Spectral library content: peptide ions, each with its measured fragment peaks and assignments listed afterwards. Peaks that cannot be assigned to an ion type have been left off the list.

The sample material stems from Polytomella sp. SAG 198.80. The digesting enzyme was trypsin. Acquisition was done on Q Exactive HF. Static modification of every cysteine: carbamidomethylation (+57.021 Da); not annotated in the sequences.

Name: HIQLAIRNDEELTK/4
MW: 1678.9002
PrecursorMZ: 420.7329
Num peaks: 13
110.072 23 immonium H
129.102 32 y1-H2O
147.113 24 y1
223.155 34 a2
248.161 26 y2
251.150 42 b2
361.199 100 b3-H2O
379.210 60 b3
492.294 43 b4
499.261 23 internal-IRND
531.299 19 b9²⁺
559.297 55 y9²⁺
594.816 54 y10²⁺
Certainty: 99%